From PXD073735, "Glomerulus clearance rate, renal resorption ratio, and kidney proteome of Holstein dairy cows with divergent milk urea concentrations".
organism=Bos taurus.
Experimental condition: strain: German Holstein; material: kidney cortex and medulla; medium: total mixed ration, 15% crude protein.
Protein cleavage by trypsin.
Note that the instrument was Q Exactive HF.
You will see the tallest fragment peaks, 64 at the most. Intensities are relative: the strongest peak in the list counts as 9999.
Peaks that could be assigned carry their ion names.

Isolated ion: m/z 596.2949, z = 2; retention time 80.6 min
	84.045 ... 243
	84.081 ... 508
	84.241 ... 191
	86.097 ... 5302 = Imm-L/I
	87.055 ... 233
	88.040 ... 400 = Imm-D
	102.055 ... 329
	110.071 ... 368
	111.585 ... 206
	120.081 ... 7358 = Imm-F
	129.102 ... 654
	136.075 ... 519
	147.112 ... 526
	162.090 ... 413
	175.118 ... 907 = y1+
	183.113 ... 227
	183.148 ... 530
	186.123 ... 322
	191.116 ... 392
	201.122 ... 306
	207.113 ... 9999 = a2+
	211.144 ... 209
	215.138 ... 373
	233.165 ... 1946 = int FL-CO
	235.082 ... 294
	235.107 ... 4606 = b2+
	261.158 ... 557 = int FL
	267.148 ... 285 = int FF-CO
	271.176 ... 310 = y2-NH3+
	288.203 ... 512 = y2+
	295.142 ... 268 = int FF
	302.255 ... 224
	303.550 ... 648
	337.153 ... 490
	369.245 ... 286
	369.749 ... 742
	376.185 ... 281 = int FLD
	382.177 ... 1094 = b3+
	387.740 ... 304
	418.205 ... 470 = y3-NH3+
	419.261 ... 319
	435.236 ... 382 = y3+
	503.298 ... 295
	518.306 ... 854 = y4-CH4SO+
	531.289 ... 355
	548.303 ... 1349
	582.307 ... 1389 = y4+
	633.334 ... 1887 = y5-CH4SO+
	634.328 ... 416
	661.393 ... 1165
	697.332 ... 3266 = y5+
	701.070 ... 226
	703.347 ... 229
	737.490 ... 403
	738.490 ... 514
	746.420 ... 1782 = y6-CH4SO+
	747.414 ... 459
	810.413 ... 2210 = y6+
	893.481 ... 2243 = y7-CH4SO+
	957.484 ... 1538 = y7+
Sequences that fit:
  SFFLDFM[Oxidation]LR (prob. 99%)
Modified residues: oxidation on M7 | Elemental formula: C57H82N12O14S | Matched intensity: 77% | Cleavages seen: 7 of 8 | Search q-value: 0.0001 | From protein: Atlastin GTPase 3 (ATL3, A0AAA9TZB6) | Location: 155-163